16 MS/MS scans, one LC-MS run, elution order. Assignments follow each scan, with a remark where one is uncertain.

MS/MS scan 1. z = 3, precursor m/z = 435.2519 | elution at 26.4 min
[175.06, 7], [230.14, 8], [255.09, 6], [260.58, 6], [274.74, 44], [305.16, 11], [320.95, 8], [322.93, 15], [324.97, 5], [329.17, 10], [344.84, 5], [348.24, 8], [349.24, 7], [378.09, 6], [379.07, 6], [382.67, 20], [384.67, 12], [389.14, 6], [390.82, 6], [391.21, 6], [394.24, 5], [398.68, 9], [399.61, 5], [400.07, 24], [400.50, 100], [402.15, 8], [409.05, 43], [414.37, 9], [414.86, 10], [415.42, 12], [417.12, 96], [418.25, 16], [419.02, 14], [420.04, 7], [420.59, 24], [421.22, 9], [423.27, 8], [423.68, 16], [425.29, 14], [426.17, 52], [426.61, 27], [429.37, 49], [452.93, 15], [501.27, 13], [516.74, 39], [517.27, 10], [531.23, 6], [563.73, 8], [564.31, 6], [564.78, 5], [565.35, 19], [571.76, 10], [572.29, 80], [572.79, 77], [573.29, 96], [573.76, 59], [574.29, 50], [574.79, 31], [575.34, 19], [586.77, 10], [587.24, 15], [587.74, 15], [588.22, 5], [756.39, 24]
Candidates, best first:
* [+304.2071]-SRPSAATGPR (confidence 0.45)
* [+304.2071]-DRRATGAPR (confidence 0.30)
Marked peaks for the leading candidate:
[175.06, 7] y1, [230.14, 8] ?, [255.09, 6] y2-NH3, [260.58, 6] ?, [274.74, 44] b2++, [305.16, 11] y9+++, [320.95, 8] ?, [322.93, 15] ?, [324.97, 5] ?, [329.17, 10] y3, [344.84, 5] ?, [348.24, 8] ?, [349.24, 7] ?, [378.09, 6] ?, [379.07, 6] ?, [382.67, 20] ?, [384.67, 12] ?, [389.14, 6] ?, [390.82, 6] ?, [391.21, 6] ?, [394.24, 5] ?, [398.68, 9] ?, [399.61, 5] ?, [400.07, 24] ?, [400.50, 100] ?, [402.15, 8] b5++, [409.05, 43] ?, [414.37, 9] ?, [414.86, 10] ?, [415.42, 12] ?, [417.12, 96] ?, [418.25, 16] ?, [419.02, 14] ?, [420.04, 7] ?, [420.59, 24] ?, [421.22, 9] ?, [423.27, 8] ?, [423.68, 16] ?, [425.29, 14] ?, [426.17, 52] ?, [426.61, 27] ?, [429.37, 49] precursor-H2O+++, [452.93, 15] ?, [501.27, 13] y5, [516.74, 39] b8++, [517.27, 10] ?, [531.23, 6] b2-NH3, [563.73, 8] ?, [564.31, 6] ?, [564.78, 5] ?, [565.35, 19] b9++, [571.76, 10] ?, [572.29, 80] y6, [572.79, 77] ?, [573.29, 96] ?, [573.76, 59] ?, [574.29, 50] ?, [574.79, 31] ?, [575.34, 19] ?, [586.77, 10] ?, [587.24, 15] ?, [587.74, 15] ?, [588.22, 5] ?, [756.39, 24] y8

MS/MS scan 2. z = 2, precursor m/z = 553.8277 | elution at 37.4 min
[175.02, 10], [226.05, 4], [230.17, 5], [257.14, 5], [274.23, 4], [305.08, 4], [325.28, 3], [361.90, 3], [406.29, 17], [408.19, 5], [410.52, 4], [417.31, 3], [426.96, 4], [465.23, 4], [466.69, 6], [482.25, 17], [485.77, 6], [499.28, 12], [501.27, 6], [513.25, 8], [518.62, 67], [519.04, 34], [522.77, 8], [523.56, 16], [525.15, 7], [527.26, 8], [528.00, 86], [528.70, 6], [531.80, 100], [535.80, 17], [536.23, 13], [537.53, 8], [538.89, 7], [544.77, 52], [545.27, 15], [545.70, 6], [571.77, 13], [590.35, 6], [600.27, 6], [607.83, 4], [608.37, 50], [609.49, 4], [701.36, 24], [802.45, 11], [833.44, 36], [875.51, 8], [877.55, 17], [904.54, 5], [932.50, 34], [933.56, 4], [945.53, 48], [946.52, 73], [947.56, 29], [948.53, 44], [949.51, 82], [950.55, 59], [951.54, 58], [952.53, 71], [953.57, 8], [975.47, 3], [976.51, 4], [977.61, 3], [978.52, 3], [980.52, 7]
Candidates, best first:
* [+304.2071]-TTTPQVR (confidence 0.80)
Marked peaks:
[175.02, 10] y1, [226.05, 4] ?, [230.17, 5] ?, [257.14, 5] y2-NH3, [274.23, 4] y2, [305.08, 4] ?, [325.28, 3] ?, [361.90, 3] ?, [406.29, 17] b1, [408.19, 5] ?, [410.52, 4] ?, [417.31, 3] ?, [426.96, 4] ?, [465.23, 4] ?, [466.69, 6] ?, [482.25, 17] y4-NH3, [485.77, 6] ?, [499.28, 12] y4, [501.27, 6] ?, [513.25, 8] ?, [518.62, 67] ?, [519.04, 34] ?, [522.77, 8] ?, [523.56, 16] ?, [525.15, 7] ?, [527.26, 8] ?, [528.00, 86] ?, [528.70, 6] ?, [531.80, 100] ?, [535.80, 17] ?, [536.23, 13] ?, [537.53, 8] ?, [538.89, 7] ?, [544.77, 52] precursor-H2O++, [545.27, 15] ?, [545.70, 6] ?, [571.77, 13] ?, [590.35, 6] b3-H2O, [600.27, 6] y5, [607.83, 4] ?, [608.37, 50] b3, [609.49, 4] b3 isotope, [701.36, 24] y6, [802.45, 11] ?, [833.44, 36] b5, [875.51, 8] ?, [877.55, 17] ?, [904.54, 5] a6, [932.50, 34] b6, [933.56, 4] b6 isotope, [945.53, 48] ?, [946.52, 73] ?, [947.56, 29] ?, [948.53, 44] ?, [949.51, 82] ?, [950.55, 59] ?, [951.54, 58] ?, [952.53, 71] ?, [953.57, 8] ?, [975.47, 3] ?, [976.51, 4] ?, [977.61, 3] ?, [978.52, 3] ?, [980.52, 7] ?

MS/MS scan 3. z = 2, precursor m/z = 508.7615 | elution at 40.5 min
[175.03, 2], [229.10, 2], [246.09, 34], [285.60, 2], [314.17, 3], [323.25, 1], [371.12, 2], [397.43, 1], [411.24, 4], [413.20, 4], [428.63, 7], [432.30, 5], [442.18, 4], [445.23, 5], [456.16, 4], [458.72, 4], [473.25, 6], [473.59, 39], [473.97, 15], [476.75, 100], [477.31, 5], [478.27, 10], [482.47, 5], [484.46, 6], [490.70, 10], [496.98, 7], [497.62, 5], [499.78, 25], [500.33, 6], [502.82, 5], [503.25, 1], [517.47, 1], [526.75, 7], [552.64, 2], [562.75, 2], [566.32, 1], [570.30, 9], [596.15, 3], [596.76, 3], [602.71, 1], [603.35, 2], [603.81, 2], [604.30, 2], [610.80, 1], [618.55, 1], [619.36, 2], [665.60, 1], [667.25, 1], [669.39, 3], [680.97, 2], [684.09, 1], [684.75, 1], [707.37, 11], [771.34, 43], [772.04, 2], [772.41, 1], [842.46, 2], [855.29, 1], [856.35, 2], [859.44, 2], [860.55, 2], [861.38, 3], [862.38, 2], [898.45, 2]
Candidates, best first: unassigned

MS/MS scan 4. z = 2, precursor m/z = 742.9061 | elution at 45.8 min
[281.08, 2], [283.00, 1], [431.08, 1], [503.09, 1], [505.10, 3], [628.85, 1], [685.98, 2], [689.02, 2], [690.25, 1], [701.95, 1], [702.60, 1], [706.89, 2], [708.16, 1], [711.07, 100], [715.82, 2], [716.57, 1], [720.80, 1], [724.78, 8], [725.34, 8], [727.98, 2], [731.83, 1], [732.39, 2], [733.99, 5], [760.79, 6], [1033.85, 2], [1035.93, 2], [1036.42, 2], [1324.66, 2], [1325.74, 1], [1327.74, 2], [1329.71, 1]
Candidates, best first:
* [+304.2071]-M[+15.9949]TTVTASQGLR (confidence 0.60)
Marked peaks:
[281.08, 2] ?, [283.00, 1] ?, [431.08, 1] ?, [503.09, 1] ?, [505.10, 3] ?, [628.85, 1] ?, [685.98, 2] ?, [689.02, 2] ?, [690.25, 1] ?, [701.95, 1] ?, [702.60, 1] ?, [706.89, 2] ?, [708.16, 1] ?, [711.07, 100] ?, [715.82, 2] ?, [716.57, 1] ?, [720.80, 1] ?, [724.78, 8] ?, [725.34, 8] a4, [727.98, 2] ?, [731.83, 1] ?, [732.39, 2] ?, [733.99, 5] precursor-H2O++, [760.79, 6] ?, [1033.85, 2] ?, [1035.93, 2] ?, [1036.42, 2] ?, [1324.66, 2] ?, [1325.74, 1] ?, [1327.74, 2] ?, [1329.71, 1] ?

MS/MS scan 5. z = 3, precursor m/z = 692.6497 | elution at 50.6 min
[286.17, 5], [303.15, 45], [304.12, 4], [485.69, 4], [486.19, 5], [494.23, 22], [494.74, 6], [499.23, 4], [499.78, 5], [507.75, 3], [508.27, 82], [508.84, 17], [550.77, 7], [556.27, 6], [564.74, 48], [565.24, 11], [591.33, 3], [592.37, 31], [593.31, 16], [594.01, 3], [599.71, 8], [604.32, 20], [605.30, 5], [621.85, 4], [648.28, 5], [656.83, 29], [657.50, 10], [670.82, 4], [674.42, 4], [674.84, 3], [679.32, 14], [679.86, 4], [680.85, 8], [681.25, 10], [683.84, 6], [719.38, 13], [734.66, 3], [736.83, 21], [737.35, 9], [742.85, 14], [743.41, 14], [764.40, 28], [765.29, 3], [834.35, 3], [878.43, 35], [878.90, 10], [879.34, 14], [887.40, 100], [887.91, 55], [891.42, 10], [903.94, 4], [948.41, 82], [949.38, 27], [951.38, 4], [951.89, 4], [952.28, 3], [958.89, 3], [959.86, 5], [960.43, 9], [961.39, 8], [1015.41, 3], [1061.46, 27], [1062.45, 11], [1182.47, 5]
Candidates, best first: no peptide assigned

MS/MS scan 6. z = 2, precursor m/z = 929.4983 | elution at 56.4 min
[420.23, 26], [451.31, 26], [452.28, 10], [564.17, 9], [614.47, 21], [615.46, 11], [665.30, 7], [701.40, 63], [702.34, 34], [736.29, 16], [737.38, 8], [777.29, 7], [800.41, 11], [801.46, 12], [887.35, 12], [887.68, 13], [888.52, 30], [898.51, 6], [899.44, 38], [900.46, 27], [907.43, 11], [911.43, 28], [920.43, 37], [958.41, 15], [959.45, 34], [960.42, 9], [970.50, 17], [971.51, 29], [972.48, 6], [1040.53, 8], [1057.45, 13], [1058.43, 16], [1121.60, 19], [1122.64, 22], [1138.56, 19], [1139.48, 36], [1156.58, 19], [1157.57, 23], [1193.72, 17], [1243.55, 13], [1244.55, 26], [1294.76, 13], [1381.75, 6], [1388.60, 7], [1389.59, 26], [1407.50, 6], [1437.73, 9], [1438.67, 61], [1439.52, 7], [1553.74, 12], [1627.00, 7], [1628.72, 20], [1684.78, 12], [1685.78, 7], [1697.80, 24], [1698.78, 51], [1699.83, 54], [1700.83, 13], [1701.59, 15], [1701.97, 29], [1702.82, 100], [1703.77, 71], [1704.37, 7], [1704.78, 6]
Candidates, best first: not identified

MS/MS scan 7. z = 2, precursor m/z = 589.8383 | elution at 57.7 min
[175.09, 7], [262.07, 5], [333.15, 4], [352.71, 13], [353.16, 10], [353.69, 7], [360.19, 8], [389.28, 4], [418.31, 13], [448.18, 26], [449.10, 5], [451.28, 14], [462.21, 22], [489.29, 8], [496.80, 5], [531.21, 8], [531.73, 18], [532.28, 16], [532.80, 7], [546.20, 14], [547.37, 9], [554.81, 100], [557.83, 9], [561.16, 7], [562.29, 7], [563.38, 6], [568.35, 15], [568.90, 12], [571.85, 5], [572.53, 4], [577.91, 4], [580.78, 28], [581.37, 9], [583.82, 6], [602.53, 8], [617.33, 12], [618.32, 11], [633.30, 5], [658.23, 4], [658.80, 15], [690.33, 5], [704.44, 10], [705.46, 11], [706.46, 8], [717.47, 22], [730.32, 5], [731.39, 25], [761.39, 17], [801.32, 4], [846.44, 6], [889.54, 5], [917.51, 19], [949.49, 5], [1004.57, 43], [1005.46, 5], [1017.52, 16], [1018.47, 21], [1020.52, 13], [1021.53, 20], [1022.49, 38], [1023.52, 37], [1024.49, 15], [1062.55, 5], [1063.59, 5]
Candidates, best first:
* [+304.2071]-LALDEASR (confidence 0.90)
Explained intensity: 25%; Bond coverage: 7 of 7; Order not shown by the fragments: none
Marked peaks:
[175.09, 7] y1, [262.07, 5] y2, [333.15, 4] y3, [352.71, 13] ?, [353.16, 10] ?, [353.69, 7] ?, [360.19, 8] ?, [389.28, 4] ?, [418.31, 13] b1, [448.18, 26] ?, [449.10, 5] ?, [451.28, 14] ?, [462.21, 22] y4, [489.29, 8] b2, [496.80, 5] ?, [531.21, 8] ?, [531.73, 18] ?, [532.28, 16] ?, [532.80, 7] ?, [546.20, 14] ?, [547.37, 9] ?, [554.81, 100] ?, [557.83, 9] ?, [561.16, 7] ?, [562.29, 7] ?, [563.38, 6] ?, [568.35, 15] ?, [568.90, 12] ?, [571.85, 5] ?, [572.53, 4] ?, [577.91, 4] ?, [580.78, 28] precursor-H2O++, [581.37, 9] ?, [583.82, 6] ?, [602.53, 8] b3, [617.33, 12] ?, [618.32, 11] ?, [633.30, 5] ?, [658.23, 4] ?, [658.80, 15] ?, [690.33, 5] y6, [704.44, 10] ?, [705.46, 11] ?, [706.46, 8] ?, [717.47, 22] b4, [730.32, 5] ?, [731.39, 25] ?, [761.39, 17] y7, [801.32, 4] ?, [846.44, 6] b5, [889.54, 5] a6, [917.51, 19] b6, [949.49, 5] ?, [1004.57, 43] b7, [1005.46, 5] b7 isotope, [1017.52, 16] ?, [1018.47, 21] ?, [1020.52, 13] ?, [1021.53, 20] ?, [1022.49, 38] ?, [1023.52, 37] ?, [1024.49, 15] ?, [1062.55, 5] ?, [1063.59, 5] ?

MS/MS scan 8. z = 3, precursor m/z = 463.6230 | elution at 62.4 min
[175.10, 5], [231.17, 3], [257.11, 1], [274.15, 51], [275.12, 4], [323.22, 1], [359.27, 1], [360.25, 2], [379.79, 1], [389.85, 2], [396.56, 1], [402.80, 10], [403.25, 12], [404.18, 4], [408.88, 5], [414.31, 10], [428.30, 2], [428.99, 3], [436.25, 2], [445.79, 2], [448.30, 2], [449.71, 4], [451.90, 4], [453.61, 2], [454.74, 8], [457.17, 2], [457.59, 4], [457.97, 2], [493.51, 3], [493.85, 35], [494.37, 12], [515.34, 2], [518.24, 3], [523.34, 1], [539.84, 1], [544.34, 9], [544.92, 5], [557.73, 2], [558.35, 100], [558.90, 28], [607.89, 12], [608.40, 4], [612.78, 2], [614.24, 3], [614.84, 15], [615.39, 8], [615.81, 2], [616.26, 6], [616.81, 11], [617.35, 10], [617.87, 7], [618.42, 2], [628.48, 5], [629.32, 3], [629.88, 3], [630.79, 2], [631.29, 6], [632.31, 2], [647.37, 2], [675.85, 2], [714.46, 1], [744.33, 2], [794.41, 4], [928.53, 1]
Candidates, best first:
* [+304.2071]-RALILDEVR (confidence 0.99)
Explained intensity: 54%; Bond coverage: 6 of 8; Order not shown by the fragments: A2-I4
Marked peaks:
[175.10, 5] y1, [231.17, 3] b1++, [257.11, 1] ?, [274.15, 51] y2, [275.12, 4] ?, [323.22, 1] ?, [359.27, 1] ?, [360.25, 2] ?, [379.79, 1] ?, [389.85, 2] ?, [396.56, 1] ?, [402.80, 10] ?, [403.25, 12] y3, [404.18, 4] y3 isotope, [408.88, 5] ?, [414.31, 10] ?, [428.30, 2] ?, [428.99, 3] ?, [436.25, 2] b5++, [445.79, 2] ?, [448.30, 2] ?, [449.71, 4] ?, [451.90, 4] ?, [453.61, 2] ?, [454.74, 8] ?, [457.17, 2] ?, [457.59, 4] ?, [457.97, 2] ?, [493.51, 3] ?, [493.85, 35] b6++, [494.37, 12] ?, [515.34, 2] b2-NH3, [518.24, 3] y4, [523.34, 1] ?, [539.84, 1] ?, [544.34, 9] ?, [544.92, 5] ?, [557.73, 2] ?, [558.35, 100] b7++, [558.90, 28] ?, [607.89, 12] b8++, [608.40, 4] ?, [612.78, 2] ?, [614.24, 3] y5-NH3, [614.84, 15] ?, [615.39, 8] ?, [615.81, 2] ?, [616.26, 6] ?, [616.81, 11] ?, [617.35, 10] a3, [617.87, 7] ?, [618.42, 2] ?, [628.48, 5] ?, [629.32, 3] ?, [629.88, 3] ?, [630.79, 2] ?, [631.29, 6] y5, [632.31, 2] y5 isotope, [647.37, 2] ?, [675.85, 2] ?, [714.46, 1] ?, [744.33, 2] ?, [794.41, 4] ?, [928.53, 1] y8

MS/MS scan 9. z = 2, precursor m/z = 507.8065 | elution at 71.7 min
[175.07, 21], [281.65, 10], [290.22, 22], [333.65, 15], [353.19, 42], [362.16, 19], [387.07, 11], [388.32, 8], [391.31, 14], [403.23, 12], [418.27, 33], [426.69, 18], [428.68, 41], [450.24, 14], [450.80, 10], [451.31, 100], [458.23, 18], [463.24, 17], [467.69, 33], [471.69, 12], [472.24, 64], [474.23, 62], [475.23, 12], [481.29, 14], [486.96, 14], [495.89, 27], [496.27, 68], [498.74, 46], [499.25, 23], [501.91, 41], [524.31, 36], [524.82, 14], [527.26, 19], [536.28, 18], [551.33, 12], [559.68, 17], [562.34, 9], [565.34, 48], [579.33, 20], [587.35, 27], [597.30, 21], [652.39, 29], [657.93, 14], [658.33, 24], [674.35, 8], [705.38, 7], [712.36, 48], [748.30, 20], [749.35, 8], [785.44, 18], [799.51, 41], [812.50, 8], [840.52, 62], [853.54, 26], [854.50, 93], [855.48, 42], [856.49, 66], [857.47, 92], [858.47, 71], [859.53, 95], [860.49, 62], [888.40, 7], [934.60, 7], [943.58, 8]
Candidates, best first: no confident match

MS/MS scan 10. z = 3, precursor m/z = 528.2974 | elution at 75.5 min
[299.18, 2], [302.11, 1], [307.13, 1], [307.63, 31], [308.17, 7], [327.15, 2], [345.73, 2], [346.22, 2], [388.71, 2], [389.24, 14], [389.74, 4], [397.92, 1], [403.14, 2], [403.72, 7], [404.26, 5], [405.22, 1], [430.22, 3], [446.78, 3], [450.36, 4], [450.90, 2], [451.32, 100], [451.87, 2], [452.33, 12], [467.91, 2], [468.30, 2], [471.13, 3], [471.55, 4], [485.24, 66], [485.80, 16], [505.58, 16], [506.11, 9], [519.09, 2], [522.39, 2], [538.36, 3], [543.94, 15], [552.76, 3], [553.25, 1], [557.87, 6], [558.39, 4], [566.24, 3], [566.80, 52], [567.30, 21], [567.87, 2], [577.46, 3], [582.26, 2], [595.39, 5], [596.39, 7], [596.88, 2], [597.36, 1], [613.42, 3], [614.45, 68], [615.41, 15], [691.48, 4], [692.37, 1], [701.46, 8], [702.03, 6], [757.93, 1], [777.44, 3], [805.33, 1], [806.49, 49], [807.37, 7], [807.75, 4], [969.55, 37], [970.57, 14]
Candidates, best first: unknown

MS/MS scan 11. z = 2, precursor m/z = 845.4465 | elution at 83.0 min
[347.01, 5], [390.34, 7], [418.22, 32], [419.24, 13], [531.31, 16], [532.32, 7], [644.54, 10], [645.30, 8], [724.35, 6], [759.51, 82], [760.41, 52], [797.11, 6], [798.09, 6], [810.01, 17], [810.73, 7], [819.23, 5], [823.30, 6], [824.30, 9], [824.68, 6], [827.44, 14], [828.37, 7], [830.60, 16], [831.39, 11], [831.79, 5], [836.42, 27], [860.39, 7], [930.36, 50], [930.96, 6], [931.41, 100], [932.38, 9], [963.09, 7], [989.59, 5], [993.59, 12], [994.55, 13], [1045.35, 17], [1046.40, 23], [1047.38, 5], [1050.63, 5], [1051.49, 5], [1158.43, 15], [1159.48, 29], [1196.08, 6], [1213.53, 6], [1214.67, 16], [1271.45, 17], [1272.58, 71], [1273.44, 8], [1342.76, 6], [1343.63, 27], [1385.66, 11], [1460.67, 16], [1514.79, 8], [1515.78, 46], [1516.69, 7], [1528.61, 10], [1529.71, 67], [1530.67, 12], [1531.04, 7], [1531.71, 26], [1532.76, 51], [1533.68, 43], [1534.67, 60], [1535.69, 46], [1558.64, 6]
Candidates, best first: no confident match

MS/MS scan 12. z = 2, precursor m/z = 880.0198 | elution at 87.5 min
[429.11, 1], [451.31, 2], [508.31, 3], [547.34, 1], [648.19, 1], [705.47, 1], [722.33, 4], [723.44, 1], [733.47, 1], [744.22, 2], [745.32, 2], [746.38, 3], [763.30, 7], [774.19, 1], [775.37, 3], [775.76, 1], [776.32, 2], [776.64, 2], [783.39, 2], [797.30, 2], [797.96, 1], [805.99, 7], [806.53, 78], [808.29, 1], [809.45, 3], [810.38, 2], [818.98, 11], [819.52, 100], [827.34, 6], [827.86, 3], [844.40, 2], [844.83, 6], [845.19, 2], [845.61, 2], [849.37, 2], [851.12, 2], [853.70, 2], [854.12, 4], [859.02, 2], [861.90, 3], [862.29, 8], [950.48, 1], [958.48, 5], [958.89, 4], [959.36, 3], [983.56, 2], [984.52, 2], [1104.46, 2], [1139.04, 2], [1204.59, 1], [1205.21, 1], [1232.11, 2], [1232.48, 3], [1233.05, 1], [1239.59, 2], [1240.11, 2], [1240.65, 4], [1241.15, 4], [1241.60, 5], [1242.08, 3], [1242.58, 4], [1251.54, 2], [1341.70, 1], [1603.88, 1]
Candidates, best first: no peptide assigned

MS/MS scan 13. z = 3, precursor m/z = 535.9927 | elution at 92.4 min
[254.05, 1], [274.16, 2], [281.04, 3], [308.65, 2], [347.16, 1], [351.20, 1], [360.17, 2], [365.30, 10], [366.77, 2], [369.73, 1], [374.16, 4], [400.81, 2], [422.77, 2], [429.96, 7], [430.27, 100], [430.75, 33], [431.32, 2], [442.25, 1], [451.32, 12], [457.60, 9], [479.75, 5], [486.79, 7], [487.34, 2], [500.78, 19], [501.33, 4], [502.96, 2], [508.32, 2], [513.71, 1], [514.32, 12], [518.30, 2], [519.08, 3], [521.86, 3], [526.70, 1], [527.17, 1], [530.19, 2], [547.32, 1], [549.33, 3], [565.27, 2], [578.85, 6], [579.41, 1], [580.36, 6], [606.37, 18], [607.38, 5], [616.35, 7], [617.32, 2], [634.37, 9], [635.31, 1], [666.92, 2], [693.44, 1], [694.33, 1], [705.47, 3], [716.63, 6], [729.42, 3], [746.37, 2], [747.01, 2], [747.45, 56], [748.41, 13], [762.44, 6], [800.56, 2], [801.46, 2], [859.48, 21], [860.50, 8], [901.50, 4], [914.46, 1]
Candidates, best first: no confident match

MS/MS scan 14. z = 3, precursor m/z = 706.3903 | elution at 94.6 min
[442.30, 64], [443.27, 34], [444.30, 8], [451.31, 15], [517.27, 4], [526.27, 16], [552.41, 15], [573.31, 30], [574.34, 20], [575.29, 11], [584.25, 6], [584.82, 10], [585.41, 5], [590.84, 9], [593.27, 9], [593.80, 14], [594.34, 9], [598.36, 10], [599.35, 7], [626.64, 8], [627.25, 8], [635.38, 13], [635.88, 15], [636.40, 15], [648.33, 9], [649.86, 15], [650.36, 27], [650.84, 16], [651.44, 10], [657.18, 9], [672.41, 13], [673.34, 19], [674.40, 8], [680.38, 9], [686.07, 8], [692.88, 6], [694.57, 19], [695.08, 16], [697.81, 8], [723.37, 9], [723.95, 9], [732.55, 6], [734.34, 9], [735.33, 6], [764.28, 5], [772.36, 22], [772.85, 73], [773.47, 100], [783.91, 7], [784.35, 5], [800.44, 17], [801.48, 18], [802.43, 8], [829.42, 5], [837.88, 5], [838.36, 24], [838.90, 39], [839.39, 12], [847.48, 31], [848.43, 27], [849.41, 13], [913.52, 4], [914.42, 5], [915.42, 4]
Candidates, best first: unassigned

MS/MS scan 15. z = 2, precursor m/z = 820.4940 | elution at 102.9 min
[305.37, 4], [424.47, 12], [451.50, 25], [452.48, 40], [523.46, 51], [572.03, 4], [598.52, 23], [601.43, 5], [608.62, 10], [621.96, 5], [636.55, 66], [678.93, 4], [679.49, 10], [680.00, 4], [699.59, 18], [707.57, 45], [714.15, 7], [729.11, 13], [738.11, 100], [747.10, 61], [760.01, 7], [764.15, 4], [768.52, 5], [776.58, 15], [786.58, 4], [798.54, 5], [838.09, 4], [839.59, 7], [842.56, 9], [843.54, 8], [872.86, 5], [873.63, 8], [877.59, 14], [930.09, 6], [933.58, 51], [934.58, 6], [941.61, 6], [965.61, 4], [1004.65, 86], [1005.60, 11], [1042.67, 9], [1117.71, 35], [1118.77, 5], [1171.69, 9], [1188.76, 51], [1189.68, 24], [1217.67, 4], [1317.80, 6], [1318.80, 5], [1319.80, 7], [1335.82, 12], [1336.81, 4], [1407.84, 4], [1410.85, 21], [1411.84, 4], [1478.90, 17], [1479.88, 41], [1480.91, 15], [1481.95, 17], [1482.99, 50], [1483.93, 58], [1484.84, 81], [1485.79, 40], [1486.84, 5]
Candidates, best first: unknown

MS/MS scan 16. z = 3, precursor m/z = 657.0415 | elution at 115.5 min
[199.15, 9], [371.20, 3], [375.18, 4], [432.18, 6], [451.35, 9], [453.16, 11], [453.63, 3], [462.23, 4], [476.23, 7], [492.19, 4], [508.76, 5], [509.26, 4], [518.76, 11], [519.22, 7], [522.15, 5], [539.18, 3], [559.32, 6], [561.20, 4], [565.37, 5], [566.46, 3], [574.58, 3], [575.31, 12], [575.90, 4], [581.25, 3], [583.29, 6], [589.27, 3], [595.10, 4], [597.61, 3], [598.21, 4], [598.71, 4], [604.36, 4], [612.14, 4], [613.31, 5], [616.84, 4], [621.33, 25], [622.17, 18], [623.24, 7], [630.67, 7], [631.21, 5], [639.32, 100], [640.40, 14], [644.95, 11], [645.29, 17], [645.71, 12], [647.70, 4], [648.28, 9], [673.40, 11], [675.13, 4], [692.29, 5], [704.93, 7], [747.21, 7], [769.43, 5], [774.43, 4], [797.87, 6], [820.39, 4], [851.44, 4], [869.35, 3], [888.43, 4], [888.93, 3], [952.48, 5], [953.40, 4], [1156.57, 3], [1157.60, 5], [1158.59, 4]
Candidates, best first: no reliable match

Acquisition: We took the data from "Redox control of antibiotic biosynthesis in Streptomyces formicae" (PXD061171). Material from Streptomyces formicae was analysed. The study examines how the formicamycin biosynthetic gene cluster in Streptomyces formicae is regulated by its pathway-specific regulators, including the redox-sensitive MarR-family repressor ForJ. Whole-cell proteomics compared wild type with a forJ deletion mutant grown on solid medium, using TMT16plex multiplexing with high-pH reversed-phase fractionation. Conditions of this sample: material: whole-cell biomass; medium: SFM agar; time: 5 days growth. Digestion was done with trypsin. Fragment spectra were generated by CID and measured on Orbitrap Eclipse. Fragment m/z values are accurate only to about 0.5.